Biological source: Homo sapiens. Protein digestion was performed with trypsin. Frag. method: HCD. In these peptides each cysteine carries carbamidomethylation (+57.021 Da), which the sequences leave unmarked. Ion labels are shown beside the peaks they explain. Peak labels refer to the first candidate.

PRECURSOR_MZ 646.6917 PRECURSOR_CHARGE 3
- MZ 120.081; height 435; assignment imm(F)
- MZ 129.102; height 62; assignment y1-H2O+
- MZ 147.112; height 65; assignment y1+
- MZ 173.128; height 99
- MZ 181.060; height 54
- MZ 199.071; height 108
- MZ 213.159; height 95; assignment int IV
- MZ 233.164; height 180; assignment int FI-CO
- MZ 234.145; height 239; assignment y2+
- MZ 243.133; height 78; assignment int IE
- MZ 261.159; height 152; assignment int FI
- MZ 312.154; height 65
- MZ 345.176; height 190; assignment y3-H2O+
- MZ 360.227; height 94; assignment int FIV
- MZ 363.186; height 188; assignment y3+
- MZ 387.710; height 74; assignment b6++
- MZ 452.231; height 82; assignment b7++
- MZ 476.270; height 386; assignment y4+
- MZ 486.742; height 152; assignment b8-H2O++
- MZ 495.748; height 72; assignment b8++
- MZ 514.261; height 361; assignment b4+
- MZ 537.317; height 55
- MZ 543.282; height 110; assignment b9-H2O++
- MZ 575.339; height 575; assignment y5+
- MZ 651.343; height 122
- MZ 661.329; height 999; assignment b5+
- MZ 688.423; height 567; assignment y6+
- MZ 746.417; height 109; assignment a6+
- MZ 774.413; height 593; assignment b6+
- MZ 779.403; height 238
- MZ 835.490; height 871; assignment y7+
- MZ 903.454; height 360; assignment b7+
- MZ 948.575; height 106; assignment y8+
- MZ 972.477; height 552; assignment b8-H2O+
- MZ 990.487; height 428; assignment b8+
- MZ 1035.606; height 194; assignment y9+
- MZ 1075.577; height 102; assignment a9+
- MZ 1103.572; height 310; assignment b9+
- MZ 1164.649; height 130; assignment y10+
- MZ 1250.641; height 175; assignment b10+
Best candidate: RIEDFIESLFIVLESK
Assignment confidence: 99%
Theoretical neutral mass: 1937.0510 Da; Matched intensity: 92%; Bonds covered: 12 of 15; Order not fixed by the main ion series: R1-D4